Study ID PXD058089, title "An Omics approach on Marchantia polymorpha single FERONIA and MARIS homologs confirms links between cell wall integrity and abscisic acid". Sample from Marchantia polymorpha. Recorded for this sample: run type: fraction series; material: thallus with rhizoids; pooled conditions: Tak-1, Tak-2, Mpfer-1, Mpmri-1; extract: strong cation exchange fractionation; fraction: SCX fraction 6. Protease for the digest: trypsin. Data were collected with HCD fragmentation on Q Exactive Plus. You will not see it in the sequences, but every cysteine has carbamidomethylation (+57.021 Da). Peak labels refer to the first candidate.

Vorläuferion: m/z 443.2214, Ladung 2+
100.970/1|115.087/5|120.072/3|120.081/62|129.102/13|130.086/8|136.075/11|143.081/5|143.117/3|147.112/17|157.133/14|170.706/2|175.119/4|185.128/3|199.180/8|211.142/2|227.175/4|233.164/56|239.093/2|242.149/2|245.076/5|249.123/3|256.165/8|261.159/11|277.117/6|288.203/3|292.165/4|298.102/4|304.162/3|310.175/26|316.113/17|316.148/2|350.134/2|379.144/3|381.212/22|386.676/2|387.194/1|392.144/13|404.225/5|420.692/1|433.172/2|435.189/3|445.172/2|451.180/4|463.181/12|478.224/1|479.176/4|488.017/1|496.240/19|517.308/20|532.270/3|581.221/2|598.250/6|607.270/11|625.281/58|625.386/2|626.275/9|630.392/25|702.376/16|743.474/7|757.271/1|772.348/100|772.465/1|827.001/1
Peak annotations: y(1) at 147.112, y(2) at 310.175, y(3) at 381.212, y(4) at 496.240, y(5) at 625.281, y(6) at 772.348, y(6)++ at 386.676, b(2) at 261.159, y(1)-H2O at 129.102, y(1)-NH3 at 130.086, y(2)-H2O at 292.165, y(4)-H2O at 478.224, y(5)-H2O at 607.270, a(2) at 233.164, internal ED at 245.076, internal FE-CO at 249.123, internal FE at 277.117, internal EDA-H2O at 298.102, internal EDA at 316.113, internal DAY at 350.134, internal FED at 392.144, internal FEDA at 463.181, internal EDAY at 479.176, imm. F at 120.081, imm. Y at 136.075
Ranked matches: {"IFEDAYK": "99%"}
Mods: none | Monoisotopic mass: 884.4280 Da | Error: +0.3 ppm | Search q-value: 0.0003 | Neutral mass: 884.428 Da | Residues whose order the peaks leave open: none